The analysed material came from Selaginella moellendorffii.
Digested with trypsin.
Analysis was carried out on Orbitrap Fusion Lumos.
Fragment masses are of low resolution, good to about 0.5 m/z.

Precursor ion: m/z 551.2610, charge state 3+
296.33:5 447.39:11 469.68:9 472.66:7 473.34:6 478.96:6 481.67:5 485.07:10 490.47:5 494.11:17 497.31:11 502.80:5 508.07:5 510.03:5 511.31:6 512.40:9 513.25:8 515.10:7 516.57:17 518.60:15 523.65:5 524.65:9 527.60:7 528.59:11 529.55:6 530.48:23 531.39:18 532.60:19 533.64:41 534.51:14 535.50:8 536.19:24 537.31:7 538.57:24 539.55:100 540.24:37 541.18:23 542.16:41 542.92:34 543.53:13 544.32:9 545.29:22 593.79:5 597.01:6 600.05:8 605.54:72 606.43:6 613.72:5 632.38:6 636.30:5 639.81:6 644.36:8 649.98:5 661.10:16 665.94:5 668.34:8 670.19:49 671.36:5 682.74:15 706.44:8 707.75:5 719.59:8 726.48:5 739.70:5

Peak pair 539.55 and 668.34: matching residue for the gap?
The match is glutamate (E): gap 128.79, residue mass 129.04.

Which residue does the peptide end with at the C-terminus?
R, arginine.

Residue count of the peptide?
It contains 14 residues.

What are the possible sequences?
  EALESEHTSENLHR	98%

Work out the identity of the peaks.
mz,ion
539.55,y4
605.54,y10²⁺
670.19,y11²⁺
545.29,prec-H2O³⁺
497.31,y8²⁺
668.34,y5
726.48,y12²⁺